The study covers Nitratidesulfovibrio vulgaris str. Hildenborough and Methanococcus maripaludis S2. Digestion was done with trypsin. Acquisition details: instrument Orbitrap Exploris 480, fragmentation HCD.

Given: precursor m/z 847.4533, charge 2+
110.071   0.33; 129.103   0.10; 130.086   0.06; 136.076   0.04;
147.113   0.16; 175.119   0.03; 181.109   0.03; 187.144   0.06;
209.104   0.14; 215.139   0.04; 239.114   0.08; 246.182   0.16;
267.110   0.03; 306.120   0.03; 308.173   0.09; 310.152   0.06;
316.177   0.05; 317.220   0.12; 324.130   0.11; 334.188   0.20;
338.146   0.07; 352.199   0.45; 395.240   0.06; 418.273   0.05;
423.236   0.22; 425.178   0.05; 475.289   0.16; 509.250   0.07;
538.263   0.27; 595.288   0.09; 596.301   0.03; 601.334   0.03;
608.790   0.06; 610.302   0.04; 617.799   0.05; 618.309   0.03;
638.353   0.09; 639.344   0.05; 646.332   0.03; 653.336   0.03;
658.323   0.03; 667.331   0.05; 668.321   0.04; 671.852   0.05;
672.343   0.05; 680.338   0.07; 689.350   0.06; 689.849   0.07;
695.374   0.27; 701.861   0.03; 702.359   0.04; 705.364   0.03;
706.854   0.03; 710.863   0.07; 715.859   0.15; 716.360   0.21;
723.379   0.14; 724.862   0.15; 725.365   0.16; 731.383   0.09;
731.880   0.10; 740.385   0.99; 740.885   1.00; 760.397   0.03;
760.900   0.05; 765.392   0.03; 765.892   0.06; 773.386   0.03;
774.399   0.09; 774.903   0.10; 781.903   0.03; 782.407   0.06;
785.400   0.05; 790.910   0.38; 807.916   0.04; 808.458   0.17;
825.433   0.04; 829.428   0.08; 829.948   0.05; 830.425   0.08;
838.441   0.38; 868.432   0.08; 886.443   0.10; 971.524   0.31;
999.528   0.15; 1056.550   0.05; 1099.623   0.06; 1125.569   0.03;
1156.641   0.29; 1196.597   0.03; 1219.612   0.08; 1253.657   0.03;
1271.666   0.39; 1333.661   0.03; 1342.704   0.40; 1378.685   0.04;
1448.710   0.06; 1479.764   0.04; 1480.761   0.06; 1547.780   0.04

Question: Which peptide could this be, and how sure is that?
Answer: ITHADGKYLGYGTAVK (almost certain, 99%)

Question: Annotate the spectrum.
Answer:
- 147.11: y1
- 246.18: y2
- 317.22: y3
- 475.29: y5
- 638.35: y6
- 695.37: y7
- 808.46: y8
- 971.52: y9
- 1099.62: y10
- 1156.64: y11
- 1271.67: y12
- 1342.70: y13
- 671.85: y13^2+
- 1479.76: y14
- 740.39: y14^2+
- 790.91: y15^2+
- 215.14: b2
- 352.20: b3
- 423.24: b4
- 538.26: b5
- 595.29: b6
- 723.38: b7
- 886.44: b8
- 999.53: b9
- 1056.55: b10
- 1219.61: b11
- 689.35: b13^2+
- 1448.71: b14
- 724.86: b14^2+
- 1547.78: b15
- 774.40: b15^2+
- 129.10: y1-18
- 130.09: y1-17
- 1253.66: y12-18
- 731.38: y14-18^2+
- 781.90: y15-18^2+
- 334.19: b3-18
- 705.36: b7-18
- 868.43: b8-18
- 680.34: b13-18^2+
- 715.86: b14-18^2+
- 765.39: b15-18^2+
- 765.89: b15-17^2+
- 187.14: a2
- 395.24: a4
- 838.44: p-18^2+
- 181.11: int. HA-28
- 209.10: int. HA
- 239.11: int. TH
- 310.15: int. THA
- 324.13: int. HAD
- 425.18: int. THAD
- 110.07: immonium H
- 136.08: immonium Y
- 689.85: b13^2+ isotope
- 716.36: b14-18^2+ isotope
- 725.37: b14^2+ isotope
- 731.88: y14-18^2+ isotope
- 740.89: y14^2+ isotope
- 774.90: b15^2+ isotope
- 782.41: y15-18^2+ isotope
- 1480.76: y14 isotope

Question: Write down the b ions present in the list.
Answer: b2, b3, b4, b5, b6, b7, b8, b9, b10, b11, b13, b14 and b15.

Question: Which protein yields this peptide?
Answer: Selenium-binding protein (MMP1302, Q6LXP7, Methanococcus maripaludis), residues 57 to 72.

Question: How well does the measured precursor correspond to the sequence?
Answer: We calculate m/z 847.4490, so the error is +5.0 ppm.

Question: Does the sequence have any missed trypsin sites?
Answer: 1, after K7.